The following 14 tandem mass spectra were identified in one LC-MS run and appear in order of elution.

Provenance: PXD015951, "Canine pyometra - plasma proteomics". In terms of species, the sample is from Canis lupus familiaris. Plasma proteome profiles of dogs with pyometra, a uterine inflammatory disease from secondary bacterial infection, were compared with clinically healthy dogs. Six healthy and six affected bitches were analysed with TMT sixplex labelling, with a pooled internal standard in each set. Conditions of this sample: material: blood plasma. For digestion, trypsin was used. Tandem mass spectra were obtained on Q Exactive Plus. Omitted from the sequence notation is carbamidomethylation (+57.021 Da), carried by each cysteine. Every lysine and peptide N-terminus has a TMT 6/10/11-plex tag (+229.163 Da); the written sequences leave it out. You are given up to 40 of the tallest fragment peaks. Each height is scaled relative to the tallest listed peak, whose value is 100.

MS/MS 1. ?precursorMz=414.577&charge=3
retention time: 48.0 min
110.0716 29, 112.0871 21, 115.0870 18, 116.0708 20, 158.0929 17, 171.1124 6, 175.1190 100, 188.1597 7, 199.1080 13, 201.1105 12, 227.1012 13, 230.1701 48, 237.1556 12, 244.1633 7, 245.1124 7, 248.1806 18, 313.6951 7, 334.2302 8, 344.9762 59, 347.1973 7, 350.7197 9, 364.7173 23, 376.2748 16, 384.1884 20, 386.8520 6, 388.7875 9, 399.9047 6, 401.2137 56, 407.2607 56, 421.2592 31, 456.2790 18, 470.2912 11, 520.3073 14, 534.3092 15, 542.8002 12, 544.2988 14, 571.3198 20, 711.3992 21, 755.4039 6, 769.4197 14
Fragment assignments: 175.1190 = y1; 401.2137 = y3; 230.1701 = whole tag; 421.2592 = b6++; 364.7173 = b5++; 112.0871 = imm. R-NH3; 711.3992 = b5-NH3; 571.3198 = y5; 384.1884 = y3-NH3; 456.2790 = b2-NH3; 158.0929 = y1-NH3; 534.3092 = b8++; 769.4197 = y7; 199.1080 = int. PT; 227.1012 = int. PE; 237.1556 = b2++; 201.1105 = y3++; 171.1124 = int. GI
Best hit: SRPTGIPER (98%)
Theoretical neutral mass: 1240.7091 Da

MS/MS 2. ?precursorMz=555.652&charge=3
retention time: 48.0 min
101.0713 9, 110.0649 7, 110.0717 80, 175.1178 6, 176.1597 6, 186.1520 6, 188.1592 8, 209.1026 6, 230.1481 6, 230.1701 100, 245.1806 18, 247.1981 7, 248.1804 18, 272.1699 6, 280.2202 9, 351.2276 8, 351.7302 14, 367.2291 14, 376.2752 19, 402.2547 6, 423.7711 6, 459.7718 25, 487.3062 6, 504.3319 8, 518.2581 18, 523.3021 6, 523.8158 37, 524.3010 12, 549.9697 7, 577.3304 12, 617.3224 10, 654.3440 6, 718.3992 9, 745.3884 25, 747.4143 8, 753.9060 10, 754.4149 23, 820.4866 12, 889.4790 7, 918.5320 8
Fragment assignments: 230.1701 = whole tag; 459.7718 = b4++; 376.2752 = y1; 351.7302 = b2++; 101.0713 = imm. Q; 504.3319 = y2; 918.5320 = b4; 747.4143 = y4; 549.9697 = parent-NH3+++; 487.3062 = y2-NH3; 402.2547 = b3++
Best hit: KDTDENQK (99%)
Theoretical neutral mass: 1663.9349 Da

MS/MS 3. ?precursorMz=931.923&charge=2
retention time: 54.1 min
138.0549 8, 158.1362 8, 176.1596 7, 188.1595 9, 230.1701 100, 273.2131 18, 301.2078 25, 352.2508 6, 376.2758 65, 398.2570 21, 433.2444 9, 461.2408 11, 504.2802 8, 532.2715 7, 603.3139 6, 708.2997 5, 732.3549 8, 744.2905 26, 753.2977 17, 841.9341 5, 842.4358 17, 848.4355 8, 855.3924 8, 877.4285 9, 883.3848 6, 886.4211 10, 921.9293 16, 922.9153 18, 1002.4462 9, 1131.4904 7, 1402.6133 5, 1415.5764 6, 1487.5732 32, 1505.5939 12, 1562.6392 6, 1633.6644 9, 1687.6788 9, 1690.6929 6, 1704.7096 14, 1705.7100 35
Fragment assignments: 230.1701 = whole tag; 376.2758 = y1; 1487.5732 = b12; 301.2078 = b1; 922.9153 = parent-H2O++; 273.2131 = a1; 461.2408 = b2; 433.2444 = a2; 732.3549 = b5; 504.2802 = a3; 532.2715 = b3; 1131.4904 = y8; 883.3848 = b6; 1562.6392 = y12; 603.3139 = b4; 1402.6133 = y11
Best hit: ACAAEESGANCDK + a sodium ion in place of a proton (+21.982 Da) (site open) (90%)

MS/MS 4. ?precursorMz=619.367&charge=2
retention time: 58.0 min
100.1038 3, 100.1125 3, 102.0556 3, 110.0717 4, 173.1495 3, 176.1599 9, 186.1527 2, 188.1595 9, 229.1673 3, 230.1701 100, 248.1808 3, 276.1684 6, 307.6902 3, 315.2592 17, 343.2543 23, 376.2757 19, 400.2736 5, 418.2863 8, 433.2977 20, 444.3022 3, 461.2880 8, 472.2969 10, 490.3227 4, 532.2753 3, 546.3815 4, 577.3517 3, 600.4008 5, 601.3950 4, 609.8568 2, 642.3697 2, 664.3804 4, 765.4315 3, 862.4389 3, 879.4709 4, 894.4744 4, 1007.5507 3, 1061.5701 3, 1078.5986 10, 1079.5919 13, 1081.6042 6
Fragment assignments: 230.1701 = whole tag; 343.2543 = b1; 376.2757 = y1; 315.2592 = a1; 472.2969 = b2; 894.4744 = y6; 664.3804 = y4; 490.3227 = y2; 444.3022 = a2; 577.3517 = y3; 102.0556 = imm. E; 765.4315 = y5; 642.3697 = b4-H2O; 609.8568 = parent-H2O++
Best hit: LETSSNK via the M+1 peak (99%)
Theoretical neutral mass: 1235.7127 Da

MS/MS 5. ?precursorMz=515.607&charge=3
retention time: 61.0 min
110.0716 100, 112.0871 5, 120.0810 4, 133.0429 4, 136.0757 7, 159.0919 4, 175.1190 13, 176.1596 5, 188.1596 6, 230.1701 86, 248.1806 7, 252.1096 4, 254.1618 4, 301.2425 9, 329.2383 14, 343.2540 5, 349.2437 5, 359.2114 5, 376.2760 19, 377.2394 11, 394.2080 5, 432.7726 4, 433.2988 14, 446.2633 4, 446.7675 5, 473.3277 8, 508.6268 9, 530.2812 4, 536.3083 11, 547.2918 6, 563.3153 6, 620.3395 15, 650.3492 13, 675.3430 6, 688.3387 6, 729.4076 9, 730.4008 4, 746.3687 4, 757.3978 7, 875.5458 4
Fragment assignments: 110.0716 = imm. H; 230.1701 = whole tag; 376.2760 = y1; 620.3395 = b3; 650.3492 = y3; 536.3083 = y2; 377.2394 = b1; 729.4076 = a4; 757.3978 = b4; 563.3153 = b2; 394.2080 = y4++; 349.2437 = a1; 159.0919 = imm. W; 133.0429 = imm. C(cam); 252.1096 = int. HN; 120.0810 = imm. F
Best hit: FWGHHNCK via the M+1 peak (99%)
Theoretical neutral mass: 1542.7920 Da

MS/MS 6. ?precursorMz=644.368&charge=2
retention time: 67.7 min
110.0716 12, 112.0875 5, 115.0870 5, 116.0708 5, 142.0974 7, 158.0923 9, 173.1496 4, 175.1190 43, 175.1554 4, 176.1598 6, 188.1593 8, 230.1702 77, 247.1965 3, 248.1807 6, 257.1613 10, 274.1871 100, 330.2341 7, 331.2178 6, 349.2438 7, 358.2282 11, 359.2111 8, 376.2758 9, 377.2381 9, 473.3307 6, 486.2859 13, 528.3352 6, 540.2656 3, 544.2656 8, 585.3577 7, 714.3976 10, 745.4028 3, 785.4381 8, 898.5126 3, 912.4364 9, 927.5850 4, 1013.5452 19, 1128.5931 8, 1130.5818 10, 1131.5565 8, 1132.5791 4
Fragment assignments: 274.1871 = y2; 230.1702 = whole tag; 175.1190 = y1; 1013.5452 = b7; 486.2859 = b2; 358.2282 = b1; 714.3976 = b4; 257.1613 = y2-NH3; 158.0923 = y1-NH3; 785.4381 = b5; 585.3577 = b3; 330.2341 = a1; 112.0875 = imm. R-NH3; 898.5126 = b6
Best hit: QQVEALDVR via the M+1 peak (99%)
Theoretical neutral mass: 1285.7193 Da

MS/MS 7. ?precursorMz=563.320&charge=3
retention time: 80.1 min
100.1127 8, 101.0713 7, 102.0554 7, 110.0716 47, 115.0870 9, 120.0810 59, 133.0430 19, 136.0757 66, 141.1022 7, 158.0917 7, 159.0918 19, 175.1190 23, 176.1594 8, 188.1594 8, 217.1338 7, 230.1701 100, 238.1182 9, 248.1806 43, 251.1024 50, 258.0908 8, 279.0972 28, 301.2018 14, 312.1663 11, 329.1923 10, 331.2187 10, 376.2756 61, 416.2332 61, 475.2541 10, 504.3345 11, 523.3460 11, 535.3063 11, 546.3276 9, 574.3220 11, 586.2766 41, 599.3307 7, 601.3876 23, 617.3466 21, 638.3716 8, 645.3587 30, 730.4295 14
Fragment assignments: 230.1701 = whole tag; 376.2756 = y1; 645.3587 = b4; 601.3876 = y3; 133.0430 = imm. C(cam); 574.3220 = b3; 504.3345 = y2; 475.2541 = b2; 546.3276 = a3; 101.0713 = imm. Q
Best hit: MNVAPACLPQK via the M+1 peak (99%)
Theoretical neutral mass: 1685.9363 Da

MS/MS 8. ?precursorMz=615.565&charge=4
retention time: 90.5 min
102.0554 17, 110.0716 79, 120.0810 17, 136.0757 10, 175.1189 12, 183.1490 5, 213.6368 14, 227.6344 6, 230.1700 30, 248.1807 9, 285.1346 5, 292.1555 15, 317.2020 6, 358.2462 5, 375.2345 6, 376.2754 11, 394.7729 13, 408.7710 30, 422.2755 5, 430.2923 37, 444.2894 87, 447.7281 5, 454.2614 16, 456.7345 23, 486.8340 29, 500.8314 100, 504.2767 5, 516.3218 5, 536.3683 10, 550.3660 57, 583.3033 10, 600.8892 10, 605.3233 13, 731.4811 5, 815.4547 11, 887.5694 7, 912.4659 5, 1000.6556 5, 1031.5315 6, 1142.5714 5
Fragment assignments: 110.0716 = imm. H; 230.1700 = whole tag; 456.7345 = b6++; 102.0554 = imm. E; 120.0810 = imm. F; 454.2614 = b2; 292.1555 = b3++; 605.3233 = y5; 175.1189 = y1; 815.4547 = y7; 583.3033 = b3; 227.6344 = b2++; 375.2345 = y3; 317.2020 = b1; 1031.5315 = y9; 912.4659 = b6; 447.7281 = b6-H2O++; 504.2767 = y4; 1142.5714 = b8
Best hit: SHELTDMVHFSEPLTETVR via the M+2 peak (99%)
Theoretical neutral mass: 2456.2209 Da

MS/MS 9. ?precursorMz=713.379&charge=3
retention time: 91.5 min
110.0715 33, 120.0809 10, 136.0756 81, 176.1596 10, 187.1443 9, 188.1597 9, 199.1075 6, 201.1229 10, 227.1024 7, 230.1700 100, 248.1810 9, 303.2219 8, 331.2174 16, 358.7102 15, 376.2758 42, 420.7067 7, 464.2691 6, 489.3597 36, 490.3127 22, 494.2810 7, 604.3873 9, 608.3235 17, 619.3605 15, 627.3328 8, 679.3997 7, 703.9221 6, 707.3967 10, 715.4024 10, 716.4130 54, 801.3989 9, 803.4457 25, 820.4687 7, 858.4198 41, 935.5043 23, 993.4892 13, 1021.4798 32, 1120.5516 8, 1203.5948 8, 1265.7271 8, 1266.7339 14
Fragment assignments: 230.1700 = whole tag; 136.0756 = imm. Y; 716.4130 = y4; 376.2758 = y1; 858.4198 = b6; 1021.4798 = b7; 803.4457 = y5; 490.3127 = y2; 358.7102 = y4++; 619.3605 = y3; 993.4892 = a7; 120.0809 = imm. F; 201.1229 = int. VT; 801.3989 = b5; 627.3328 = b3; 1203.5948 = b9-H2O; 1120.5516 = b8; 227.1024 = int. PE; 199.1075 = int. PE-CO; 464.2691 = b2
Best hit: FSYSSGYVTLSPENK via the M+1 peak (99%)
Theoretical neutral mass: 2136.1145 Da

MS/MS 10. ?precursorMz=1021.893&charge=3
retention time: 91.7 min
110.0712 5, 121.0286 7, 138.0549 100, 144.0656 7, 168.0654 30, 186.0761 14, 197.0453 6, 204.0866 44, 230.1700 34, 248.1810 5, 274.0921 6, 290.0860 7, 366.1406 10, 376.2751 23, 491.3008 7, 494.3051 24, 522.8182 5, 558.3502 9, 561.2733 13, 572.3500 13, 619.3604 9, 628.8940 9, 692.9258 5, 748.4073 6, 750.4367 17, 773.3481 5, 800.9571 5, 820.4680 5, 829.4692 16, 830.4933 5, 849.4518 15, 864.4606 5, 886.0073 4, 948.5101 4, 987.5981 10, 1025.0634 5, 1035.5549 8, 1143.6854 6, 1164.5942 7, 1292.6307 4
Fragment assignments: 230.1700 = whole tag; 494.3051 = b4++; 376.2751 = y1; 750.4367 = b9++; 829.4692 = b11++; 849.4518 = y5; 572.3500 = b6++; 987.5981 = b4; 628.8940 = b7++; 619.3604 = y3; 1035.5549 = y7; 491.3008 = y2; 1164.5942 = y8; 748.4073 = y4; 1143.6854 = b6; 692.9258 = b8++; 800.9571 = b10++; 522.8182 = b5++; 820.4680 = b11-H2O++; 948.5101 = y6; 886.0073 = b12++; 1292.6307 = y9
Best hit: WKVDGVIQDTGIQESVTEQDK via the M+1 peak (98%)
Theoretical neutral mass: 3061.6540 Da

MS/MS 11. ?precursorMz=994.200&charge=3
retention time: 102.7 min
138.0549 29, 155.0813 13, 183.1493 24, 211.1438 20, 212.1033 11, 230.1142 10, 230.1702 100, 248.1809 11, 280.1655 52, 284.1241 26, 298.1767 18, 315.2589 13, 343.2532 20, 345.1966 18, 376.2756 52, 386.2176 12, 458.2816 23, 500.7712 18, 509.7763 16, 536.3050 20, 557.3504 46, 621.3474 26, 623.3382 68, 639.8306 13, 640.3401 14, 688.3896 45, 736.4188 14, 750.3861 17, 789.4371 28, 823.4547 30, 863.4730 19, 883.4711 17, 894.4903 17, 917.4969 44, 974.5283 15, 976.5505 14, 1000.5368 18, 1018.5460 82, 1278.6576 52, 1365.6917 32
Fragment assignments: 230.1702 = whole tag; 1018.5460 = b7; 623.3382 = y3; 376.2756 = y1; 1278.6576 = y10; 280.1655 = int. PLS-H2O; 557.3504 = b3; 688.3896 = b4; 917.4969 = b6; 1365.6917 = y11; 823.4547 = y5; 789.4371 = b5; 284.1241 = int. PGE; 183.1493 = int. PL-CO; 458.2816 = b2; 211.1438 = int. PL; 536.3050 = y2; 345.1966 = b1; 298.1767 = int. PLS; 1000.5368 = b7-H2O; 894.4903 = y6; 736.4188 = y4; 155.0813 = int. PG; 639.8306 = y10++; 212.1033 = int. TQ-H2O; 230.1142 = int. TQ
Best hit: DIVMTQTPLSLSVSPGETASISCK via the M+1 peak (99%)
Theoretical neutral mass: 2978.5710 Da

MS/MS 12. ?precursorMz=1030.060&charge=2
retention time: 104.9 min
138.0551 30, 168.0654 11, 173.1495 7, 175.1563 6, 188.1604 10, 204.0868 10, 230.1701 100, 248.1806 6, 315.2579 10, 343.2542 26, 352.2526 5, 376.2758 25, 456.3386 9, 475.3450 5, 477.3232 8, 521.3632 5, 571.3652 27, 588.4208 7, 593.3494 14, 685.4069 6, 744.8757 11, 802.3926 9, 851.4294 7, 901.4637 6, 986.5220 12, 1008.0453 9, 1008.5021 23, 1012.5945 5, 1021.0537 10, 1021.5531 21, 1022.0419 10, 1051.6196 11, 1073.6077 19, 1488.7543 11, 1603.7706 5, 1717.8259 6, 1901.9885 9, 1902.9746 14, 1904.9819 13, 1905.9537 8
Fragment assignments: 230.1701 = whole tag; 571.3652 = b3; 343.2542 = b1; 376.2758 = y1; 1008.5021 = b6; 1021.5531 = parent-NH3++; 1488.7543 = y11; 1051.6196 = y8; 744.8757 = y11++; 1021.0537 = parent-H2O++; 315.2579 = a1; 456.3386 = b2; 802.3926 = y12++; 477.3232 = y2; 685.4069 = b4; 1603.7706 = y12
Best hit: LLDNWDSLSSTVTK, carrying a sodium ion in place of a proton (+21.982 Da) at an undetermined site (90%)

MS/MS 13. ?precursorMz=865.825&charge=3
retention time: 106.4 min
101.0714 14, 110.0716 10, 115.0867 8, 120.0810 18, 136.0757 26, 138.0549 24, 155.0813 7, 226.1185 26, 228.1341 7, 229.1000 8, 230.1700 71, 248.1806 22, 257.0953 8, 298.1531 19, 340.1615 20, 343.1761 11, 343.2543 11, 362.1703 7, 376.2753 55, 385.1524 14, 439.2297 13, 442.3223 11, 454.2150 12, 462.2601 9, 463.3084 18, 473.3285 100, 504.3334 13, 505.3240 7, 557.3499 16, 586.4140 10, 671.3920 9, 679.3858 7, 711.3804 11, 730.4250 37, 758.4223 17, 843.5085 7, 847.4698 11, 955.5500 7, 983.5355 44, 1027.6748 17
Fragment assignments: 473.3285 = y2; 230.1700 = whole tag; 376.2753 = y1; 983.5355 = b7; 730.4250 = a5; 340.1615 = int. PQN; 120.0810 = imm. F; 758.4223 = b5; 557.3499 = b3; 101.0714 = imm. Q; 439.2297 = int. PQNV; 343.2543 = b1; 442.3223 = b2; 586.4140 = y3; 671.3920 = b4; 362.1703 = int. VFD
Best hit: LVN[+0.9840]NSPQPQNVVFDVQIPK (95%)
Theoretical neutral mass: 2594.4474 Da

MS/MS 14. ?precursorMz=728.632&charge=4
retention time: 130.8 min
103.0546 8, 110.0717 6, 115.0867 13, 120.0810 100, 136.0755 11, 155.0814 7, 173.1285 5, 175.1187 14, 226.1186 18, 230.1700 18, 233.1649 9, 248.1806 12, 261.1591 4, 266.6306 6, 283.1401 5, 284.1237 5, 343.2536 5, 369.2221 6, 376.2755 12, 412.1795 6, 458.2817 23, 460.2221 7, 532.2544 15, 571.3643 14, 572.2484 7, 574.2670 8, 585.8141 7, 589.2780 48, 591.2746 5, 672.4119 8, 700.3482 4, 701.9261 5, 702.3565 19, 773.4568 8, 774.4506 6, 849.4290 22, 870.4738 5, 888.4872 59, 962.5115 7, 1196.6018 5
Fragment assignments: 120.0810 = imm. F; 888.4872 = b6; 589.2780 = y5; 458.2817 = b2; 849.4290 = y7; 702.3565 = y6; 230.1700 = whole tag; 226.1186 = int. PQ; 532.2544 = y4; 175.1187 = y1; 571.3643 = b3; 233.1649 = int. FL-CO; 773.4568 = b5; 672.4119 = b4; 572.2484 = y5-NH3; 155.0814 = int. GP; 962.5115 = y8; 412.1795 = int. PQGE; 266.6306 = y4++; 283.1401 = int. PQG; 870.4738 = b6-H2O; 343.2536 = b1; 1196.6018 = y10; 261.1591 = int. FL
Best hit: LDLTTDPQGESLDVSFLFLGPMER via the M+2 peak (99%)
Theoretical neutral mass: 2908.4731 Da